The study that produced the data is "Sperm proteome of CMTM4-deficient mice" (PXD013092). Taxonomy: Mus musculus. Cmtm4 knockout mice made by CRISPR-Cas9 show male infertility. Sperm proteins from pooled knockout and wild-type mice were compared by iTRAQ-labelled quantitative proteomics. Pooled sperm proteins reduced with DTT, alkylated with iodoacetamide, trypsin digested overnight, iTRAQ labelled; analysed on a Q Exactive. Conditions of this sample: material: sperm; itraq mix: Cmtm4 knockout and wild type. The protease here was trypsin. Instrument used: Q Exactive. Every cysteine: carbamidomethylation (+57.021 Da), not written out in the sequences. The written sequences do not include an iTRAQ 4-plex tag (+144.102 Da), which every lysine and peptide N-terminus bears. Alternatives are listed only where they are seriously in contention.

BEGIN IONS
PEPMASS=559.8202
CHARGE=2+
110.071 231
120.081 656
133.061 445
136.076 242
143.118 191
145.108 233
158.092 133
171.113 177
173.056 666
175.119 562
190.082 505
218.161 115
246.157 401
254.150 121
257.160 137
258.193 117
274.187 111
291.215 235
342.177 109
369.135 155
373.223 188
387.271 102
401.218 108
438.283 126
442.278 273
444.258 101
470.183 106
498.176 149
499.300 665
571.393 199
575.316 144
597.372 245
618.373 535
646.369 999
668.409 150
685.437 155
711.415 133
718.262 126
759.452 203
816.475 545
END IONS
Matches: {"TPVGFIGLGN": "very strong, 99%"}
PTMs: only the fixed ones
Elemental formula: C49[13C]3H83N12[15N]O14
Mass error: +0.4 ppm
Bond coverage: 8 of 9
Protein match: 3-hydroxyisobutyrate dehydrogenase, mitochondrial (Hibadh, Q99L13)
Protein positions: 39-48
Taxon: Mus musculus
Peak assignments: b5+ at 646.369, y2-NH3+ at 173.056, b4+ at 499.300, Imm-F at 120.081, b7+ at 816.475, a5+ at 618.373, y2+ at 190.082, y1+ at 133.061, b1+ at 246.157, b3+ at 442.278, cleaved tag at 145.108, b6+ at 759.452, internal IG-CO at 143.118, internal IG at 171.113, internal PVG at 254.150, a1+ at 218.161, y4-H2O+ at 342.177, internal PVGF at 401.218